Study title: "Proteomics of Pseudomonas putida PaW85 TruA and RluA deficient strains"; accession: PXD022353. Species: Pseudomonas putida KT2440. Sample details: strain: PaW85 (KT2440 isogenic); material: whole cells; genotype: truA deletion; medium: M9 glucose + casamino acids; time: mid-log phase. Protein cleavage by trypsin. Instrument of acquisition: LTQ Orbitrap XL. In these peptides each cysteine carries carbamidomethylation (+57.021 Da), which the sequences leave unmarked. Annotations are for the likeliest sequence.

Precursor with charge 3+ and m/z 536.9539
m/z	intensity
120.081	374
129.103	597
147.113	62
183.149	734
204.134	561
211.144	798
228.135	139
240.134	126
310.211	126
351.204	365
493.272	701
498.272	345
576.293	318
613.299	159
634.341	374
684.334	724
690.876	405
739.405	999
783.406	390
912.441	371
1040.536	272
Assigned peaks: 147.113 y1 +K; 204.134 y2 +G; 351.204 y3 +F; 498.272 y4 +F; 613.299 y5 +D; 684.334 y6 +A; 783.406 y7 +V; 912.441 y8 +E; 1040.536 y9 +K; 634.341 y11++ +VQ; 690.876 y12++ +L; 739.405 y13++ +P; 493.272 y13+++; 129.103 y1-H2O; 576.293 y10-NH3++; 183.149 int(PL-CO); 211.144 int(PL); 228.135 int(VQ); 310.211 int(PLV); 120.081 immonium F
Leading candidate: MPLVQKEVADFFGK, 99%
Chemical formula: C75H117N17O20S | Calculated monoisotopic mass: 1607.8382 Da | Backbone bonds with an ion: 12 of 13 | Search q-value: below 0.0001 | Protein: Chaperone protein DnaK (dnaK, Q88DU2) | Protein positions: 346-359 | Observed mass: 1607.840 Da